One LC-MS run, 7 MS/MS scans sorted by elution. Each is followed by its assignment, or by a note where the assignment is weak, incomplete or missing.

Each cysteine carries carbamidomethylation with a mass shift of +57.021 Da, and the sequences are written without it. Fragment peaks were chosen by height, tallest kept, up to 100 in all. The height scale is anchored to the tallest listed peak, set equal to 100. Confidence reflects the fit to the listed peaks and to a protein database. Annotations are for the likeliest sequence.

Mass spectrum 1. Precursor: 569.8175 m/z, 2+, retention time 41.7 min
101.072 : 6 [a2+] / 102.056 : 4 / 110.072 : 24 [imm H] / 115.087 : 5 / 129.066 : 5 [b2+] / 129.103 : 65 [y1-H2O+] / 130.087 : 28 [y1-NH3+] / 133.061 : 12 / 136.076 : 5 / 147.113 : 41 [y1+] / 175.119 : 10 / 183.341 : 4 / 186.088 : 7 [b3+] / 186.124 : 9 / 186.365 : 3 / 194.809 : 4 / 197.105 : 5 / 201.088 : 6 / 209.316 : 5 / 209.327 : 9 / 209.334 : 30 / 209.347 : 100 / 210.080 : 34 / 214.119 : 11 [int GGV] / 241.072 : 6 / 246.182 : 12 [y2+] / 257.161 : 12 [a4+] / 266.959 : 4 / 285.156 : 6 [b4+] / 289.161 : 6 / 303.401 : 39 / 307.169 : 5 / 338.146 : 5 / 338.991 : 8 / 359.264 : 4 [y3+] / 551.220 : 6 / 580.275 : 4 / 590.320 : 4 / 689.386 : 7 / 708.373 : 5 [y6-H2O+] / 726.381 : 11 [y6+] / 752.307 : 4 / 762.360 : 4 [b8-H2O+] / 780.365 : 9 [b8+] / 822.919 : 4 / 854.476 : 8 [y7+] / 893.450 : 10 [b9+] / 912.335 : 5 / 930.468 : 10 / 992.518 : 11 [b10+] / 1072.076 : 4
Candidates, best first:
* AGGVKHDDLVK [99%]
Monoisotopic mass: 1137.6142 Da
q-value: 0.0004
Protein: Mitochondrial-processing peptidase subunit beta (UQCR-C1, Q9VFF0)
Protein's organism: Drosophila melanogaster
Specificity: one end was not made by the enzyme
Order not shown by the fragments: A1-G2, H6-D8

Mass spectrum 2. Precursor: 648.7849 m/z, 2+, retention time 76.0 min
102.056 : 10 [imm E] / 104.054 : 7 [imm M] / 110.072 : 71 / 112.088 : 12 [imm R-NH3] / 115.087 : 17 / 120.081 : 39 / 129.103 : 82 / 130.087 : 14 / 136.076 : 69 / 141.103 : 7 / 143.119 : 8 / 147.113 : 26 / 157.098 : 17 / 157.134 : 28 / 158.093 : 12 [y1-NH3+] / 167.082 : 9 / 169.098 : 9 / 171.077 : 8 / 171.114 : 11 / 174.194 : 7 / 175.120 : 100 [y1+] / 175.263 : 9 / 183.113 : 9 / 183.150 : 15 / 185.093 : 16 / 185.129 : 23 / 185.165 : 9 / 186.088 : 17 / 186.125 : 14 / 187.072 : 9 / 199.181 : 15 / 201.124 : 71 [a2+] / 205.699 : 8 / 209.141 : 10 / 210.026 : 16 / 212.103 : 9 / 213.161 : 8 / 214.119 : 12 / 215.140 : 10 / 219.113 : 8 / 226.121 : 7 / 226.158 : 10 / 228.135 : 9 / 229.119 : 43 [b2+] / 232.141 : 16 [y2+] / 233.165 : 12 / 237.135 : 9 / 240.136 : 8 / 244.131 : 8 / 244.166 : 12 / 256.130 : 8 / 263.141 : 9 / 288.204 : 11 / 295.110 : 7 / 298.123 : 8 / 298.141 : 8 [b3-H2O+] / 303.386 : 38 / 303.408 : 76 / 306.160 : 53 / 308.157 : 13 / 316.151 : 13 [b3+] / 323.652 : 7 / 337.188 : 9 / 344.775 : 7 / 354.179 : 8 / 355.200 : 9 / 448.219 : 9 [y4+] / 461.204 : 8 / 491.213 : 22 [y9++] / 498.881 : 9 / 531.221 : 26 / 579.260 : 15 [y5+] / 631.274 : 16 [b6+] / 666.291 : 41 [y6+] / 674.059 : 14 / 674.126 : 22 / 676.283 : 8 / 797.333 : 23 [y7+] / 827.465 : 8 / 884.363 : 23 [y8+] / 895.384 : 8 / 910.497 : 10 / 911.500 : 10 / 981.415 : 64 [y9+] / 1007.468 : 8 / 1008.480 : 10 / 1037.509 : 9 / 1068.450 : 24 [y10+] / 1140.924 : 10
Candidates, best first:
* DLSPSMSMSEGR [99%]
Monoisotopic mass: 1295.5486 Da
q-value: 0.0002
Specificity: one end was not made by the enzyme
Order not shown by the fragments: D1-L2, S9-E10

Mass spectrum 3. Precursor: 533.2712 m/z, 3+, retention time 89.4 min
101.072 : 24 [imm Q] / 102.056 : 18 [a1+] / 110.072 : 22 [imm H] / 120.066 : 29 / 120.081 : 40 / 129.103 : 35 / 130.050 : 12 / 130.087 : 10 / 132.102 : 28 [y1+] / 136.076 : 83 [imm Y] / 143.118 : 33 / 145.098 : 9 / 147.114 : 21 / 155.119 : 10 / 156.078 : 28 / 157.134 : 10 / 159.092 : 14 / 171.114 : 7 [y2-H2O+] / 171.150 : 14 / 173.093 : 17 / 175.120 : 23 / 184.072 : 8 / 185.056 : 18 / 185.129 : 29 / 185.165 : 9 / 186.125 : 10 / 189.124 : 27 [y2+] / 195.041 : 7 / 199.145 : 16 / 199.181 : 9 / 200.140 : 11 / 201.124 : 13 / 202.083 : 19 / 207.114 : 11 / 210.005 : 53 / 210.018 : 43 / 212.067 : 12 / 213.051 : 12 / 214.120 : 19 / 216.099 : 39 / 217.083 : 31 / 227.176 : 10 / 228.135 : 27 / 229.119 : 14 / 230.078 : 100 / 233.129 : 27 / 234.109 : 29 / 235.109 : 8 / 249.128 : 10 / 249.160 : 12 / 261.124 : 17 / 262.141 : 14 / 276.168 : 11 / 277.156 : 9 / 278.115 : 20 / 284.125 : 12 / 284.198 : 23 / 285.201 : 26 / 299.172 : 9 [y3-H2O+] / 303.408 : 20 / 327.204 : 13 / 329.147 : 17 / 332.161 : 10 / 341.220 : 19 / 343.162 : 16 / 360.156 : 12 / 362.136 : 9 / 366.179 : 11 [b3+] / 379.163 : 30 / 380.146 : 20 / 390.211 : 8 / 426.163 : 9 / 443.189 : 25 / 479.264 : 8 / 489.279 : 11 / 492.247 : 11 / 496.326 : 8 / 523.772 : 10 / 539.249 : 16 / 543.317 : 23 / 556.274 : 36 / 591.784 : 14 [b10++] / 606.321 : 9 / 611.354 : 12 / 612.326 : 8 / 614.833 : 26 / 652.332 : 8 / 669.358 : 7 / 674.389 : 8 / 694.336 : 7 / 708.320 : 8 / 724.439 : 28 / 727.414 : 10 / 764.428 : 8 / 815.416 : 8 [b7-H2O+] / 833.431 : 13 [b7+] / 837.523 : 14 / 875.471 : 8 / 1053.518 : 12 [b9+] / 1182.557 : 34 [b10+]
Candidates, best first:
* EHVRPDVYGEVQGL [75%]
* something else [25%]

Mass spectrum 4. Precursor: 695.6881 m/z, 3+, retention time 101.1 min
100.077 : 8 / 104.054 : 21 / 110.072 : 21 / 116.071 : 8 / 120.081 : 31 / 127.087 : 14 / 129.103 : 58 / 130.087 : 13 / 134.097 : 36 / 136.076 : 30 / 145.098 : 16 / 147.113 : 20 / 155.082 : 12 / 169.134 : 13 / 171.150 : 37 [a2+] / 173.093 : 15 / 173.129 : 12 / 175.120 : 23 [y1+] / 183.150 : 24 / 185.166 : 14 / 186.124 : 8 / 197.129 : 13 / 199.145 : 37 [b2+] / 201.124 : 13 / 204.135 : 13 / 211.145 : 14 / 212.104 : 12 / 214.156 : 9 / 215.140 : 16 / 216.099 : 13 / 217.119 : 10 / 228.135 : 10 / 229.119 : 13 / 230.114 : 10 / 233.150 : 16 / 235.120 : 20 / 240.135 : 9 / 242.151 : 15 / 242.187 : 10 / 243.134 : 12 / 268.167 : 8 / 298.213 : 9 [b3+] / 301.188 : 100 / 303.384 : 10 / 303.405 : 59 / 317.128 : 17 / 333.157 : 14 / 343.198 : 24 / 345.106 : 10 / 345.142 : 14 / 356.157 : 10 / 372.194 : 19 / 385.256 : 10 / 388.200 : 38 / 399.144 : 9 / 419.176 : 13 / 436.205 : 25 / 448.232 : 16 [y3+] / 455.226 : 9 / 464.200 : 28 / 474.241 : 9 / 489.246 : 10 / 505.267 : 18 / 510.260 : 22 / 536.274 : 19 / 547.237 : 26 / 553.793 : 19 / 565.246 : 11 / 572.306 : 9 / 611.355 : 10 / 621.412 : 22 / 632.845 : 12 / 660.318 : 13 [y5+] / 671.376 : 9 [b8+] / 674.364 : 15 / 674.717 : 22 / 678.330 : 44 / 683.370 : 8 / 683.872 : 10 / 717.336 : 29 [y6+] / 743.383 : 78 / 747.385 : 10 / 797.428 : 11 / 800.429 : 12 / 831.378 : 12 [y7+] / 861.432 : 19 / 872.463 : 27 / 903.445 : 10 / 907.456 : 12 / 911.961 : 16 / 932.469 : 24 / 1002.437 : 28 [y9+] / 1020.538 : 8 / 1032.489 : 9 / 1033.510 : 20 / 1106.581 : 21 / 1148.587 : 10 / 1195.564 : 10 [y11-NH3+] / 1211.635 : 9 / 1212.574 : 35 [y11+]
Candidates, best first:
* VVVTGSGAVTPLGNNGPDSWR at M+2 [85%]
* something else [15%]
Monoisotopic mass: 2082.0494 Da
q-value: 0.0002
Order not shown by the fragments: T4-A8, V9-T10, P11-L12, G13-N14, P17-D18, S19-W20

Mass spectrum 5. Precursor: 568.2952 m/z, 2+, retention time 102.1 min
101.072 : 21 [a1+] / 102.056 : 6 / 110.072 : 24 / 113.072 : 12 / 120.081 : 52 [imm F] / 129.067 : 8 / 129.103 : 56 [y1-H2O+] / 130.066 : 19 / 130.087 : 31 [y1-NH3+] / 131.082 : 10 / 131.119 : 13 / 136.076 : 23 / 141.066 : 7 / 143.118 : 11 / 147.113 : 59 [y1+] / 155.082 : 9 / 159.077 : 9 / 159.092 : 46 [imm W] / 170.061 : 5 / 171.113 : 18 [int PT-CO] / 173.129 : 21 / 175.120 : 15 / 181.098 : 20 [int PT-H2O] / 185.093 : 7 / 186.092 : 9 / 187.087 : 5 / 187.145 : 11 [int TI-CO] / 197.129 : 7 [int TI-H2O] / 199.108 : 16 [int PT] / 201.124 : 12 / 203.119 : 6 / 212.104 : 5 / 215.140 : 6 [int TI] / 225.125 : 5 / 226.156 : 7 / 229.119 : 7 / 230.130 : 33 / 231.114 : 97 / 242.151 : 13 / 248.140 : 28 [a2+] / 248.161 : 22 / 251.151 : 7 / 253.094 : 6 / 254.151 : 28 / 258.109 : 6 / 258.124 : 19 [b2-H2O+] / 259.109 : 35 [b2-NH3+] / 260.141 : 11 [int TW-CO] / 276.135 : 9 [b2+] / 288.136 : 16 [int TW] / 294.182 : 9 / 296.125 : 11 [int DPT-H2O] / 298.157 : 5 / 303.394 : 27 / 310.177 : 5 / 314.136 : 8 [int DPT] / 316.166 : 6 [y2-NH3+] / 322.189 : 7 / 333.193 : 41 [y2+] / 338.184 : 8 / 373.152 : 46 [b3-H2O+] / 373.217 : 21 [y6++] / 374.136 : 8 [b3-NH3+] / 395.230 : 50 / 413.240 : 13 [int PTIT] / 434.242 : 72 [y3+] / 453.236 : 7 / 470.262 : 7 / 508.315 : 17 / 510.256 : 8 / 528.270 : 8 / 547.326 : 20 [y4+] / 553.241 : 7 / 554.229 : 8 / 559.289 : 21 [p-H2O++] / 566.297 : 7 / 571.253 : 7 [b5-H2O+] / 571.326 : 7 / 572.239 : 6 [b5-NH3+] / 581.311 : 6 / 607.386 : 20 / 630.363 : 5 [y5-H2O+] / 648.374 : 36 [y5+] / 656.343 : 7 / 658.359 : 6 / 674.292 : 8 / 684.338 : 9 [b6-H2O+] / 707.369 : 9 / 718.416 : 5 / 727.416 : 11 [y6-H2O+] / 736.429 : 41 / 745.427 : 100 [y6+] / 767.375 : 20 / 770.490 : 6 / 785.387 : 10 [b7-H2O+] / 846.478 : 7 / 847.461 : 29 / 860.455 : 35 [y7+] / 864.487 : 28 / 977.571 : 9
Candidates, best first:
* QFDPTITWK [99%]
Monoisotopic mass: 1134.5710 Da
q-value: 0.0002
Specificity: one end was not made by the enzyme
Order not shown by the fragments: Q1-F2

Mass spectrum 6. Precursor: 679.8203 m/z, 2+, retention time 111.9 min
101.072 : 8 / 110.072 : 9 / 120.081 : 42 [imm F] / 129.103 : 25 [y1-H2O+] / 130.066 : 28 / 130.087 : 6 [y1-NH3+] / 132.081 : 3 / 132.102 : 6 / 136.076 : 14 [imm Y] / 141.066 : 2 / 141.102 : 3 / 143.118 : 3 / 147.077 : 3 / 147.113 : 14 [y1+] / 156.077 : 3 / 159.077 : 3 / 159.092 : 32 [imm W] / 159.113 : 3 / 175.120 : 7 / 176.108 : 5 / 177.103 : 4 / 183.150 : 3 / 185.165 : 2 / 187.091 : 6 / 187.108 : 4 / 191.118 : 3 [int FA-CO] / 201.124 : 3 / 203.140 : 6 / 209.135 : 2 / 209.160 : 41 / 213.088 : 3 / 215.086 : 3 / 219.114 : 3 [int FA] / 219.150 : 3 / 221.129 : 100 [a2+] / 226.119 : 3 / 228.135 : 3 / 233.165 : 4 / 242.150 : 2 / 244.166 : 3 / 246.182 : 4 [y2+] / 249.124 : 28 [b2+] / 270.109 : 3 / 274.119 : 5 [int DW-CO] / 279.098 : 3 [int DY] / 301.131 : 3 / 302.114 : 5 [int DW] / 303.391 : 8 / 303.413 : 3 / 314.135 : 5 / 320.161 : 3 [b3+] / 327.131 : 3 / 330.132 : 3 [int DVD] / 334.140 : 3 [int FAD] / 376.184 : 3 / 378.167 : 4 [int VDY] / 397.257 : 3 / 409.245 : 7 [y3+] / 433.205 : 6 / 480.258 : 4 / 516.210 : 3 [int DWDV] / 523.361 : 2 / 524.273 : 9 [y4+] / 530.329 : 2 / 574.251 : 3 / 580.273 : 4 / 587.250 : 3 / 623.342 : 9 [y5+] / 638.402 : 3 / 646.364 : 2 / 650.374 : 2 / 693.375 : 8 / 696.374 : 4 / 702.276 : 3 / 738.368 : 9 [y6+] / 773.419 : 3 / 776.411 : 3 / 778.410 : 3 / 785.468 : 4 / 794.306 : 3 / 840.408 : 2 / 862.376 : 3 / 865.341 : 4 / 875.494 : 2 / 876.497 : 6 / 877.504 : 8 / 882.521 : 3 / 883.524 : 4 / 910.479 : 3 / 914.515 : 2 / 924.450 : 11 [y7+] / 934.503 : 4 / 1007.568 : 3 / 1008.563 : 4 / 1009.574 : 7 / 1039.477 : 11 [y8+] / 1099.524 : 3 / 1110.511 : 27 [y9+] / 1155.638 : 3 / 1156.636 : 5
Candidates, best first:
* TFADWDVDYVK [99%]
Monoisotopic mass: 1357.6190 Da
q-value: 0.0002
Protein: Alpha-galactosidase (CT24026, Q7K127)
Protein's organism: Drosophila melanogaster
Specificity: one end was not made by the enzyme
Order not shown by the fragments: T1-F2

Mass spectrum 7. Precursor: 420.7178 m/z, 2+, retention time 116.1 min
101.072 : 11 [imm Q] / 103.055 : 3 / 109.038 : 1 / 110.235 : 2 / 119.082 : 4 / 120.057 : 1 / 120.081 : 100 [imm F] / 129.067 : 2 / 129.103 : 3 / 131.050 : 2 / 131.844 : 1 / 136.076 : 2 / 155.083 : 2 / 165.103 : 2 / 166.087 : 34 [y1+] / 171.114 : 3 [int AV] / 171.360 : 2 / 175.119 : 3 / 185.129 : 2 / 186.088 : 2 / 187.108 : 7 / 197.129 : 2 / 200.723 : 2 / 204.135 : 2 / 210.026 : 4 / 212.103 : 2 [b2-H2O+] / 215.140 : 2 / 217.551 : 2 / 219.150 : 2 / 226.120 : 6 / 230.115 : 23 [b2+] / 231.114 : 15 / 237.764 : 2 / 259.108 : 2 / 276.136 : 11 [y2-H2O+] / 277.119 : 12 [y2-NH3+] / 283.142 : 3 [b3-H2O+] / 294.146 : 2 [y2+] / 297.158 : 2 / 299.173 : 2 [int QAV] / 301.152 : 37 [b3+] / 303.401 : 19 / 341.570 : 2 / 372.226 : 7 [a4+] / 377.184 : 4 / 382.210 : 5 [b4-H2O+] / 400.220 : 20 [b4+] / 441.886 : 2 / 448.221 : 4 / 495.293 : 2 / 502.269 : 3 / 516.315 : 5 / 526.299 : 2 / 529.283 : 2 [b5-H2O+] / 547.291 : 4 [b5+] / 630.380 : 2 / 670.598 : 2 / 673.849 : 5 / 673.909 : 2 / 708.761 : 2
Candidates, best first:
* TQAVFQF [95%]
Monoisotopic mass: 839.4178 Da
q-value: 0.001
Protein: Hydroxysteroid dehydrogenase-like protein 2 (Hsdl2, Q9VB10)
Protein's organism: Drosophila melanogaster
Specificity: one end was not made by the enzyme
Order not shown by the fragments: T1-Q2

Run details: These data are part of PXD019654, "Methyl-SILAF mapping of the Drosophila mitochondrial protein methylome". Species sampled: Drosophila melanogaster. The digest was prepared with trypsin. Fragmentation = HCD.